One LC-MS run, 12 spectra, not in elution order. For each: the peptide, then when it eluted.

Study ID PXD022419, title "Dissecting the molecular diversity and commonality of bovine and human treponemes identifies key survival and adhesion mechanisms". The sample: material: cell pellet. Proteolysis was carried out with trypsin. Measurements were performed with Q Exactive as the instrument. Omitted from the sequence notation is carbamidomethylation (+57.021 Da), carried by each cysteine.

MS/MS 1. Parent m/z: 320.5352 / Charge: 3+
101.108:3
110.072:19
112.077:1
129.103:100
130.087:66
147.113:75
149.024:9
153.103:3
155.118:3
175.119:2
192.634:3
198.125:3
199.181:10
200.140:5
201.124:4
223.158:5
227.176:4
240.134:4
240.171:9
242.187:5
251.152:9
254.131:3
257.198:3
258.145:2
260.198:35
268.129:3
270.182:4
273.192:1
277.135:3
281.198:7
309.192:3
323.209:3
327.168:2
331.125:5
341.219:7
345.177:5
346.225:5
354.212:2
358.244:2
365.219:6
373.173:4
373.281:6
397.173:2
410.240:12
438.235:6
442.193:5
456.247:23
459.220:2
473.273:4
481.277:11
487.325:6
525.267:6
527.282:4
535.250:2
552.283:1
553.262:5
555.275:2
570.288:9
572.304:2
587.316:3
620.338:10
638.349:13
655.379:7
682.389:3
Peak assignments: [(129.103, "b2++"), (147.113, "y1+"), (130.087, "y1-NH3+"), (260.198, "y2+"), (456.247, "b4-NH3+"), (199.181, "internal LL-CO"), (240.171, "b2-NH3+"), (570.288, "b5-NH3+"), (341.219, "b3-NH3+"), (373.281, "y3+"), (487.325, "y4+"), (345.177, "internal KTD"), (331.125, "internal TDN"), (242.187, "y2-H2O+"), (227.176, "internal LL"), (473.273, "b4+"), (587.316, "b5+"), (101.108, "a1+"), (257.198, "b2+"), (682.389, "b6-H2O+"), (327.168, "internal KTD-H2O"), (459.220, "internal KTDN"), (358.244, "b3+")]
Peptide: KKTDNLLK - confident, 99%
Recorded at 15.2 min

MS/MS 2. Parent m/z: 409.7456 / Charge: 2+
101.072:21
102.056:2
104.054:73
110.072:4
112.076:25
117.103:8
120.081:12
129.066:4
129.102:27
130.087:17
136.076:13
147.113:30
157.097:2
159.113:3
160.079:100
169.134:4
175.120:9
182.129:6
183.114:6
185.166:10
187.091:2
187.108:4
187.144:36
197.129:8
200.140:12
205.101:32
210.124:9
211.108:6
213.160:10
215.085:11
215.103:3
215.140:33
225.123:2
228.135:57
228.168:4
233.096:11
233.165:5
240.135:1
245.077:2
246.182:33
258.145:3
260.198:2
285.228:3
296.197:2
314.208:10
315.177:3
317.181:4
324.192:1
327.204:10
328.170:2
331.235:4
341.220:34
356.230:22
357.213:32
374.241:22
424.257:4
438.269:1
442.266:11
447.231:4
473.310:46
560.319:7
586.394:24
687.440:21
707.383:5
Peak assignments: [(104.054, "imm M"), (473.310, "y4+"), (341.220, "internal IVQ"), (246.182, "y2+"), (357.213, "y3-NH3+"), (205.101, "a2+"), (147.113, "y1+"), (129.102, "y1-H2O+"), (586.394, "y5+"), (356.230, "y3-H2O+"), (374.241, "y3+"), (101.072, "imm Q"), (687.440, "y6+"), (130.087, "y1-NH3+"), (215.085, "b2-H2O+"), (442.266, "internal TIVQ"), (233.096, "b2+"), (314.208, "internal TIV"), (327.204, "internal VQV"), (328.170, "b3-H2O+"), (296.197, "internal TIV-H2O")]
Peptide: MTIVQVK - confident, 99%
Recorded at 32.0 min

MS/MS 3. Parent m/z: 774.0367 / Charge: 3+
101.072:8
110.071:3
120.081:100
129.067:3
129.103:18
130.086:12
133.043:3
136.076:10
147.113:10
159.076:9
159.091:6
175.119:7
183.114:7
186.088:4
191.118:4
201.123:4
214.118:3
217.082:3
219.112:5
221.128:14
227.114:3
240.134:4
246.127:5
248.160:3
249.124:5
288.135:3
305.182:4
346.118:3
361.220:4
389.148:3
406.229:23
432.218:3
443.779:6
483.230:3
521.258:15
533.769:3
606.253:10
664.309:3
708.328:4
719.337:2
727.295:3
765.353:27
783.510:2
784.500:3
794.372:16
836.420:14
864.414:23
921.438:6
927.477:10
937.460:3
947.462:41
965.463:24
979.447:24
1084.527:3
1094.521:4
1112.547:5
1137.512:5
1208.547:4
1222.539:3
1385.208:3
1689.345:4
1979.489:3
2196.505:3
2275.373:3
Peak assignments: [(120.081, "imm F"), (947.462, "b9-H2O+"), (765.353, "b7+"), (979.447, "y9+"), (965.463, "b9+"), (406.229, "y4+"), (864.414, "b8+"), (129.103, "y1-H2O+"), (794.372, "y7+"), (521.258, "y5+"), (836.420, "a8+"), (221.128, "internal FT-CO"), (130.086, "y1-NH3+"), (147.113, "y1+"), (159.076, "internal TG"), (101.072, "imm Q"), (183.114, "internal VT-H2O"), (219.112, "internal FA"), (249.124, "internal FT"), (1137.512, "y11+"), (1112.547, "b10+"), (305.182, "y3+"), (201.123, "internal VT"), (708.328, "b6+"), (191.118, "internal FA-CO"), (1208.547, "y12+"), (186.088, "internal GQ"), (1094.521, "b10-H2O+"), (133.043, "imm C(cam)"), (483.230, "b9++"), (346.118, "internal GQC"), (389.148, "internal CLD"), (217.082, "internal SE"), (129.067, "internal AG"), (248.160, "y2+"), (227.114, "b2-NH3+")]
Peptide: SRSEFTGVTFASAGQCLDTGTK - confident, 99%
Recorded at 47.2 min

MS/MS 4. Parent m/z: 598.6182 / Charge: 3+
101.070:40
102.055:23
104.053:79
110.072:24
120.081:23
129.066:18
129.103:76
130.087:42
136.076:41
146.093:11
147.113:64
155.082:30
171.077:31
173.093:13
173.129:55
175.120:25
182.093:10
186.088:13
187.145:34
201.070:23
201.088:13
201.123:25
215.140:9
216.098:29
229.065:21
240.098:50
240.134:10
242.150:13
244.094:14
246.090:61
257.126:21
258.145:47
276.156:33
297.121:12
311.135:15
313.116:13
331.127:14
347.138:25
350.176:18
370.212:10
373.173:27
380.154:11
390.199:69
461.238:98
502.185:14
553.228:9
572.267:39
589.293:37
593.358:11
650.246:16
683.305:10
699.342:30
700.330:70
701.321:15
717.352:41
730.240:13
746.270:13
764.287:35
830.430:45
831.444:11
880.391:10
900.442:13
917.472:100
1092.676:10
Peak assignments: [(917.472, "y8+"), (461.238, "y4+"), (104.053, "imm M"), (129.103, "y1-H2O+"), (700.330, "y6-NH3+"), (390.199, "y3+"), (147.113, "y1+"), (246.090, "b2+"), (173.129, "internal IS-CO"), (258.145, "y2-H2O+"), (830.430, "y7+"), (130.087, "y1-NH3+"), (717.352, "y6+"), (101.070, "imm Q"), (572.267, "y5-NH3+"), (589.293, "y5+"), (764.287, "b7+"), (276.156, "y2+"), (699.342, "y6-H2O+"), (216.098, "internal NT"), (373.173, "y3-NH3+"), (201.123, "internal IS"), (347.138, "b3+"), (102.055, "imm E"), (257.126, "internal QQ"), (229.065, "b2-NH3+"), (350.176, "y6-H2O++"), (650.246, "b6+"), (244.094, "internal NE"), (331.127, "internal TDN"), (186.088, "internal AN"), (242.150, "internal LQ"), (313.116, "internal TDN-H2O"), (746.270, "b7-H2O+"), (900.442, "y8-NH3+"), (370.212, "internal LQQ")]
Peptide: MNTSTDNISLQQANEK - confident, 99%
Recorded at 34.2 min

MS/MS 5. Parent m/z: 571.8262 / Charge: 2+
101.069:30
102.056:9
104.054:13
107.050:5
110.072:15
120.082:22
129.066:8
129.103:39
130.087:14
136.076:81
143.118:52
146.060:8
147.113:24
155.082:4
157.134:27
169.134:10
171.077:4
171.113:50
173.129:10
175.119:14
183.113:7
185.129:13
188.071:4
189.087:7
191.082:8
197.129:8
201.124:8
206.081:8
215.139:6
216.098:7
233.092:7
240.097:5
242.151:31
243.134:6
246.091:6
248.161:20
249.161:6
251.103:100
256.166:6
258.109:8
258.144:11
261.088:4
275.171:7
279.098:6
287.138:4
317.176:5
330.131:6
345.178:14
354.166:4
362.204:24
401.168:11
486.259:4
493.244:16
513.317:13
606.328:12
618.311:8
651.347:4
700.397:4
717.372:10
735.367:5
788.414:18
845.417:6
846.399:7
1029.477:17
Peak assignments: [(143.118, "a2+"), (171.113, "b2+"), (129.103, "y1-H2O+"), (242.151, "b3+"), (101.069, "imm Q"), (147.113, "y1+"), (788.414, "y7+"), (130.087, "y1-NH3+"), (258.144, "y2-NH3+"), (401.168, "internal AVDD"), (717.372, "y6+"), (618.311, "y5+"), (275.171, "y2+"), (256.166, "internal AIA"), (330.131, "internal VDD"), (486.259, "y4-NH3+")]
Peptide: AVAIAVDDIQK - confident, 99%
Likely also present: DYQELMNTK, charge 2, m/z 571.27; its peaks: y2+ 248.161, b2+ 279.098, y3+ 362.204, y4+ 493.244, y5+ 606.328, y6+ 735.367
Recorded at 40.5 min

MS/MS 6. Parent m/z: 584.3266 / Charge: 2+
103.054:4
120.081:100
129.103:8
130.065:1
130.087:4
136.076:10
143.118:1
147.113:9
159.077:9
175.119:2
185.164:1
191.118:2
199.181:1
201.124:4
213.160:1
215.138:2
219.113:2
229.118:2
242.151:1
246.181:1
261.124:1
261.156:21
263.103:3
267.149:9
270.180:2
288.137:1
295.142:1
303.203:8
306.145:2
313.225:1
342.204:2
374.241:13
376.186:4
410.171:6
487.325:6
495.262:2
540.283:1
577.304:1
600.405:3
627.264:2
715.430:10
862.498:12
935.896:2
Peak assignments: [(120.081, "imm F"), (374.241, "y4+"), (862.498, "y8+"), (715.430, "y7+"), (159.077, "b2+"), (267.149, "internal FF-CO"), (147.113, "y1+"), (303.203, "y3+"), (129.103, "y1-H2O+"), (487.325, "y5+"), (410.171, "internal FFD"), (376.186, "internal FDI"), (130.087, "y1-NH3+"), (201.124, "internal DI-CO"), (263.103, "internal FD"), (600.405, "y6+"), (229.118, "internal DI"), (306.145, "b3+"), (191.118, "internal AF-CO"), (342.204, "internal DII"), (219.113, "internal AF"), (242.151, "internal IAG"), (288.137, "b3-H2O+"), (246.181, "y2+"), (295.142, "internal FF")]
Peptide: SAFFDIIAGVK - confident, 99%
Recorded at 68.2 min

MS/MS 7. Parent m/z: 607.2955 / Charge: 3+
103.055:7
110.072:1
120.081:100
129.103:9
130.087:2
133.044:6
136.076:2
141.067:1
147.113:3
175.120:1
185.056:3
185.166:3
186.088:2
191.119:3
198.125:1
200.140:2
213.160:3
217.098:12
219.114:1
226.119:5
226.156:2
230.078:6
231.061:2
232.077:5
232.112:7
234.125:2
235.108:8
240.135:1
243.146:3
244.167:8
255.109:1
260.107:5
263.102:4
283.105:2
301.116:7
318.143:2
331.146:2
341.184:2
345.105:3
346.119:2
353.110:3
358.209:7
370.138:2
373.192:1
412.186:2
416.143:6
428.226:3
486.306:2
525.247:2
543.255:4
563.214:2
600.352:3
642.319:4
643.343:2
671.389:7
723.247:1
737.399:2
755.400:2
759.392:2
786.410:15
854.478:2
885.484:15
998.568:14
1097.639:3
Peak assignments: [(120.081, "imm F"), (885.484, "y8+"), (786.410, "y7+"), (998.568, "y9+"), (129.103, "y1-H2O+"), (244.167, "y2+"), (235.108, "a2+"), (358.209, "y3+"), (232.112, "internal CV-CO"), (671.389, "y6+"), (301.116, "internal DNA"), (230.078, "internal DN"), (416.143, "internal DDNA"), (133.044, "imm C(cam)"), (260.107, "internal CV"), (232.077, "internal AC"), (263.102, "b2+"), (428.226, "internal ANKN"), (147.113, "y1+"), (345.105, "internal DDN"), (185.166, "internal VL-CO"), (243.146, "internal NK"), (600.352, "y5+"), (1097.639, "y10+"), (213.160, "internal VL"), (563.214, "b5+"), (486.306, "y4+"), (231.061, "internal DD"), (341.184, "y3-NH3+"), (331.146, "internal ACV"), (186.088, "internal NA"), (130.087, "y1-NH3+"), (226.156, "y2-H2O+"), (346.119, "internal NAC"), (373.192, "internal CVL"), (723.247, "b6+")]
Peptide: FDDNACVLVDANKNPK - confident, 99%
Recorded at 37.2 min

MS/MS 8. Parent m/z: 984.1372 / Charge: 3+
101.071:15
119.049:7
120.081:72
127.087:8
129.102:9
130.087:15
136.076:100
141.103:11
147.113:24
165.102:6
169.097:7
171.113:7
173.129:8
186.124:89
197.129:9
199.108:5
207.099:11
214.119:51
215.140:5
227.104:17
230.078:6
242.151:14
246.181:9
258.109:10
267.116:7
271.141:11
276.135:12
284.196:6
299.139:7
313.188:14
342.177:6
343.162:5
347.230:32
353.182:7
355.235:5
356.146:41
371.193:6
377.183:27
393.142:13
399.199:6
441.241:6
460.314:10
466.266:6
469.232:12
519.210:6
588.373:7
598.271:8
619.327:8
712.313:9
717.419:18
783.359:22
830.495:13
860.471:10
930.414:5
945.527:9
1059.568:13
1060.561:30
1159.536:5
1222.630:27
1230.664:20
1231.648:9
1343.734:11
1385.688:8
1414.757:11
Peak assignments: [(136.076, "imm Y"), (186.124, "a2+"), (120.081, "imm F"), (214.119, "b2+"), (356.146, "internal PEE"), (347.230, "y3+"), (377.183, "b3+"), (1222.630, "y10+"), (147.113, "y1+"), (717.419, "y6+"), (227.104, "internal PE"), (101.071, "imm Q"), (130.087, "y1-NH3+"), (242.151, "internal QI"), (393.142, "internal YND"), (1059.568, "y9+"), (830.495, "y7+"), (276.135, "internal FQ"), (469.232, "internal PEEI"), (258.109, "internal EQ"), (460.314, "y4+"), (246.181, "y2+"), (129.102, "y1-H2O+"), (712.313, "internal PEEIEN"), (197.129, "internal IT-H2O"), (945.527, "y8+"), (1385.688, "y11+"), (598.271, "internal PEEIE"), (588.373, "y5+"), (353.182, "internal IEQ-H2O"), (371.193, "internal IEQ"), (230.078, "internal ND"), (519.210, "internal YPEE"), (199.108, "internal PE-CO"), (1159.536, "b10+"), (215.140, "internal IT"), (343.162, "internal NDI")]
Peptide: NVYPEEIENAFQMYYNDIEQITVK - confident, 99%
Likely also present: IGIAAQALGLAEGAIEETIK, charge 2, m/z 984.56; its peaks: b2+ 171.113, b3+ 284.196, b4+ 355.235, y5+ 619.327, y8+ 860.471, y10+ 1060.561, y12+ 1230.664
Recorded at 92.3 min

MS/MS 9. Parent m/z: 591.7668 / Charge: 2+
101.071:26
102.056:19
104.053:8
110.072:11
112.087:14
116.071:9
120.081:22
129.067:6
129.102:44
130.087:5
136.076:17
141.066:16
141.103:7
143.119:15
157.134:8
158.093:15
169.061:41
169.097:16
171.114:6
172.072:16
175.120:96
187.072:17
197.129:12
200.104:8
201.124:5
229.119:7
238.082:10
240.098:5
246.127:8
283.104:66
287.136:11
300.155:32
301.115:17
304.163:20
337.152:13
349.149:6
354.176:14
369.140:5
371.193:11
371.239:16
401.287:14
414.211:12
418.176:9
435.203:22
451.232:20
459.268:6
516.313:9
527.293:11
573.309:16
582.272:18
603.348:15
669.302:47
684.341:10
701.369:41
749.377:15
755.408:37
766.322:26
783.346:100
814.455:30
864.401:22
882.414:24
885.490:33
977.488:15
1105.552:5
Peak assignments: [(783.346, "y6+"), (175.120, "y1+"), (283.104, "b3-H2O+"), (669.302, "y5+"), (169.061, "b2-H2O+"), (766.322, "y6-NH3+"), (882.414, "y7+"), (864.401, "y7-H2O+"), (120.081, "imm F"), (435.203, "y3+"), (304.163, "y2+"), (102.056, "a1+"), (582.272, "y4+"), (187.072, "b2+"), (301.115, "b3+"), (172.072, "internal GN"), (158.093, "y1-NH3+"), (112.087, "imm R-NH3"), (287.136, "y2-NH3+"), (418.176, "y3-NH3+"), (104.053, "imm M"), (349.149, "internal NSF")]
Peptide: EGNVNSFMER - confident, 99%
Recorded at 35.8 min

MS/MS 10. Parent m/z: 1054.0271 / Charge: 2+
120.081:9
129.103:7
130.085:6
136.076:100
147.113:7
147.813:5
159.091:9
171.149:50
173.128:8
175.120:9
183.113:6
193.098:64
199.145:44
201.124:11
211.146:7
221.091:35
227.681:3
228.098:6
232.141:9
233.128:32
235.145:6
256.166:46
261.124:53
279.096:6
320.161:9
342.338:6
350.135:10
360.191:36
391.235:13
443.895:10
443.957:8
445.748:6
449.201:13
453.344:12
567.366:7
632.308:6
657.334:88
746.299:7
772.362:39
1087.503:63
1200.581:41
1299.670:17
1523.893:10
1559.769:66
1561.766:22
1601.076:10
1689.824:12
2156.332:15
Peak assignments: [(136.076, "imm Y"), (657.334, "y5+"), (1559.769, "y13+"), (193.098, "internal GY-CO"), (1087.503, "y9+"), (261.124, "internal PY"), (171.149, "a2+"), (256.166, "b3+"), (199.145, "b2+"), (1200.581, "y10+"), (772.362, "y6+"), (360.191, "internal PYV"), (221.091, "internal GY"), (233.128, "internal PY-CO"), (1299.670, "y11+"), (449.201, "internal VGYE"), (201.124, "internal IS"), (350.135, "internal GYE"), (320.161, "internal VGY"), (175.120, "y1+"), (232.141, "y2+"), (173.128, "internal IS-CO"), (183.113, "internal IS-H2O"), (279.096, "internal DY")]
Peptide: VVGYEPYVISLDDYYVGR - confident, 99%
Recorded at 70.9 min

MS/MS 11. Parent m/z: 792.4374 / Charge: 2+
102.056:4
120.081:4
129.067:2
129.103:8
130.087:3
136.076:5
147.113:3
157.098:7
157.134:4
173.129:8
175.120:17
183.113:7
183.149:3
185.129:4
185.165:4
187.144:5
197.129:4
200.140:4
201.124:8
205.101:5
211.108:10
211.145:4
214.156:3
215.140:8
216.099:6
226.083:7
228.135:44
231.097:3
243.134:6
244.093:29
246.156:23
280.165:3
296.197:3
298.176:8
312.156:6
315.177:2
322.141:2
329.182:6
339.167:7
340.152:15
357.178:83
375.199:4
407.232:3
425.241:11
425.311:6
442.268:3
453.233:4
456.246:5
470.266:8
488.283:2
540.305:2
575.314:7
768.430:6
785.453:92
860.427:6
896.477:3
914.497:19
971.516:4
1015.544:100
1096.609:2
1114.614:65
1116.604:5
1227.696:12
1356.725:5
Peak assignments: [(1015.544, "y9+"), (785.453, "y7+"), (357.178, "b3+"), (1114.614, "y10+"), (228.135, "b2+"), (244.093, "internal NE"), (246.156, "y2+"), (914.497, "y8+"), (175.120, "y1+"), (340.152, "b3-NH3+"), (1227.696, "y11+"), (211.108, "b2-NH3+"), (470.266, "b4+"), (201.124, "internal VT"), (173.129, "internal VT-CO"), (298.176, "internal PLS"), (215.140, "internal EL-CO"), (183.113, "internal VT-H2O"), (339.167, "b3-H2O+"), (226.083, "internal NE-H2O"), (575.314, "y5+"), (243.134, "internal EL"), (329.182, "a3+"), (216.099, "internal NE-CO"), (768.430, "y7-NH3+"), (456.246, "internal NELV"), (102.056, "imm E"), (200.140, "a2+"), (375.199, "y3+"), (453.233, "b4-NH3+"), (211.145, "internal PL"), (280.165, "internal PLS-H2O"), (442.268, "a4+"), (183.149, "internal PL-CO"), (896.477, "b8+"), (231.097, "internal TE"), (540.305, "internal PLSIE"), (488.283, "y4+")]
Peptide: INELVTEPLSIEAR - confident, 99%
Recorded at 54.9 min

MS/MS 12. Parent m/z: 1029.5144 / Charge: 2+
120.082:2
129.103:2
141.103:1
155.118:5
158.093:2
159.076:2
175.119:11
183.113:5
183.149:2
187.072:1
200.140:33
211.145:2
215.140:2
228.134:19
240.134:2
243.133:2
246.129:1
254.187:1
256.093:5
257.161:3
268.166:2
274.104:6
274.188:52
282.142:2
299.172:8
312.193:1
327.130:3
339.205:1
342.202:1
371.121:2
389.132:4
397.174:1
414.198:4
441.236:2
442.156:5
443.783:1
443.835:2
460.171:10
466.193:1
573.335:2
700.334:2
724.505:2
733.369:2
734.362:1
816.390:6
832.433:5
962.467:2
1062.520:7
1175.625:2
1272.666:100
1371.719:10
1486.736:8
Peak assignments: [(1272.666, "y11+"), (274.188, "y2+"), (200.140, "a2+"), (228.134, "b2+"), (175.119, "y1+"), (1371.719, "y12+"), (1486.736, "y13+"), (299.172, "b3+"), (1062.520, "y9+"), (274.104, "internal ADS"), (256.093, "internal ADS-H2O"), (832.433, "y7+"), (414.198, "b4+"), (389.132, "internal DSAD"), (257.161, "y2-NH3+"), (215.140, "internal IT"), (733.369, "y6+"), (183.149, "internal PI-CO"), (1175.625, "y10+"), (441.236, "internal PITE"), (282.142, "b3-NH3+"), (159.076, "internal SA"), (700.334, "internal PITEVC"), (158.093, "y1-NH3+"), (211.145, "internal PI"), (573.335, "y5+"), (187.072, "internal AD"), (312.193, "internal PIT"), (397.174, "b4-NH3+")]
Peptide: NIADSADVPITEVCLADVR - confident, 99%
Recorded at 62.1 min